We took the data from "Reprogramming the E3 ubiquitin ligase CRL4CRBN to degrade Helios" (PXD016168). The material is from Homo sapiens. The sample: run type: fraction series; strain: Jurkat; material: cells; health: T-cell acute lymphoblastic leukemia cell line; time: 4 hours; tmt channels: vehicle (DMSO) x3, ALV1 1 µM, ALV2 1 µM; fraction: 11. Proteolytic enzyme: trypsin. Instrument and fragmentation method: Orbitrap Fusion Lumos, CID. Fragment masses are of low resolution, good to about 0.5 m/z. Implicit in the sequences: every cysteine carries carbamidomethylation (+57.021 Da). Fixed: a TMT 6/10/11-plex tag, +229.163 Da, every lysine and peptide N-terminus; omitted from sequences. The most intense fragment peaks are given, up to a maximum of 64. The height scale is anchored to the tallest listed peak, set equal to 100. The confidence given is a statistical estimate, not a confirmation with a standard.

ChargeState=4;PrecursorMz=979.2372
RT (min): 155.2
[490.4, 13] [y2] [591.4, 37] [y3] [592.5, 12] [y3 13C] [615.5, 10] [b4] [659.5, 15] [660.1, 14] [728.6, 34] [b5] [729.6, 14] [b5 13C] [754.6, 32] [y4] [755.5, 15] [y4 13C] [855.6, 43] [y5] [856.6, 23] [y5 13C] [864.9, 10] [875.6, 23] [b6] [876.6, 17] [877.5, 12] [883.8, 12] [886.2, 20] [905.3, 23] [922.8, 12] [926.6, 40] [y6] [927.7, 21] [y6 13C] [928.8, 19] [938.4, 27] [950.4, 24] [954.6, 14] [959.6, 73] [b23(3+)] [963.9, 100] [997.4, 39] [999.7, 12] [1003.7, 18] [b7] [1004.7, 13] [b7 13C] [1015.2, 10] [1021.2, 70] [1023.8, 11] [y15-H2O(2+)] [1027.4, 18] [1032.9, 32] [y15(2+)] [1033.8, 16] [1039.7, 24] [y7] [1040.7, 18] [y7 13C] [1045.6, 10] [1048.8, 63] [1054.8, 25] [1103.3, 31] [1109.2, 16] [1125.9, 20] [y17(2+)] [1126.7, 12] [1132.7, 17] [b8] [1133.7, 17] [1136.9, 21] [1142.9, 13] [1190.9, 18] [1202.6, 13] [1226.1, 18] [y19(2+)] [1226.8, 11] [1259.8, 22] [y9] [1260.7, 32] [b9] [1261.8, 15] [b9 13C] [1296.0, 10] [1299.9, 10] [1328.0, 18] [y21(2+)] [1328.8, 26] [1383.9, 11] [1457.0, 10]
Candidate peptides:
- GLQSIFQEQGM(+15.99)AESVHTWQDHGYLATYTNK - 0.99
Elemental formula: C168[13C]8H263N43[15N]2O54S; Monoisotopic mass: 3912.9147 Da; Bonds covered: 16 of 29; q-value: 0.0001; Organism: Homo sapiens; Precursor neutral mass: 3912.920 Da; Residues the ladder does not order: G1-S4, G10-M11, A12-E13, S14-V15, H16-H21, G22-Y23, N29-K30